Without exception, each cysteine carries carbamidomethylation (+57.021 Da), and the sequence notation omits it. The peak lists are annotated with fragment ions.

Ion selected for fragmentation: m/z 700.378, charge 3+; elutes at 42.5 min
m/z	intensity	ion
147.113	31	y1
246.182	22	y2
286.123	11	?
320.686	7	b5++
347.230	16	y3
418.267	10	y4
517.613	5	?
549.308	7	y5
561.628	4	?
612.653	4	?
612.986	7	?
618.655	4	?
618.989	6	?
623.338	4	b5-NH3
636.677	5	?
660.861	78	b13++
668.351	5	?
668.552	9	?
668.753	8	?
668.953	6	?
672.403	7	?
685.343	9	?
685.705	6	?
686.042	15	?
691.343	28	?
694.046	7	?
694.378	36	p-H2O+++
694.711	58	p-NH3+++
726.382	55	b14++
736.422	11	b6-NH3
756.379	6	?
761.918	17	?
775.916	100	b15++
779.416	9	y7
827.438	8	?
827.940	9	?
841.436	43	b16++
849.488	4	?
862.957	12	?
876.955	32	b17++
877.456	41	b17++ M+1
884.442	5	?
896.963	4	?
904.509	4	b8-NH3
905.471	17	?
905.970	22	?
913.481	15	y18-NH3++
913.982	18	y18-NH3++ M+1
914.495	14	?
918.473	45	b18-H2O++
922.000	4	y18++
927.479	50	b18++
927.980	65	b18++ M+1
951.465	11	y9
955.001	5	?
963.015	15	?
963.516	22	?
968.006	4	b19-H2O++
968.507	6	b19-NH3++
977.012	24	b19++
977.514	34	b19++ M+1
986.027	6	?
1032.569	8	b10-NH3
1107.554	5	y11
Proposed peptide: [Carbamyl]-GRLNRLPAAGVGDMVMATVK (long shot)
Precursor neutral mass: 2098.112 Da

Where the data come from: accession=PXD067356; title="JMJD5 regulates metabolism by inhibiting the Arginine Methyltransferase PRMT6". Organisms in this study: Homo sapiens and Mus musculus. Experimental condition: genotype: JMJD5 wild type. Enzyme used for proteolysis: trypsin. Acquisition details: instrument Orbitrap Fusion Lumos, fragmentation HCD.